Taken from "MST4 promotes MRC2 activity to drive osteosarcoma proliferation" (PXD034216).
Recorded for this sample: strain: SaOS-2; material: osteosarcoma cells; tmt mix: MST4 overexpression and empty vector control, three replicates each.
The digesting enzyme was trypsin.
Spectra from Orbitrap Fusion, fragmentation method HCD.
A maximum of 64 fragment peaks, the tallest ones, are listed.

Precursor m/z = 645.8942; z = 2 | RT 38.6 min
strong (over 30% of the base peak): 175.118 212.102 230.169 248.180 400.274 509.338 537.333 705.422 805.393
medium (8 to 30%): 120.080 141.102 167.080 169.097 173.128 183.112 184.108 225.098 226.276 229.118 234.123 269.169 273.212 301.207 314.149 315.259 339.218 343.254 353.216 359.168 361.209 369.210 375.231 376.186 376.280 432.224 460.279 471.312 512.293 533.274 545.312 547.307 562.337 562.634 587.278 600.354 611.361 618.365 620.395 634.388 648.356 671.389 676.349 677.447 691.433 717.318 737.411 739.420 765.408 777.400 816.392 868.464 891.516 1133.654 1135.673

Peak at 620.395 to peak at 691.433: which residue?
The residue matching the gap of 71.038 is alanine (A), residue mass 71.037.

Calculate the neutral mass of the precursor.
The m/z less the proton mass (1.00728), all multiplied by 2, is 1289.774 Da.

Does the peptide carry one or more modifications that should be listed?
Yes, record a TMT 6/10/11-plex tag on the N-terminus and a TMT 6/10/11-plex tag on K8.

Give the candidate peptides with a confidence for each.
[+229.1629]-AVAEAPFK[+229.1629] (0.99)

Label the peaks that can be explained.
230.169 (intact tag), 400.274 (b2), 620.395 (y3), 600.354 (b4), 301.207 (b1), 120.080 (imm F), 671.389 (b5), 691.433 (y4), 273.212 (a1), 891.516 (y6), 471.312 (b3)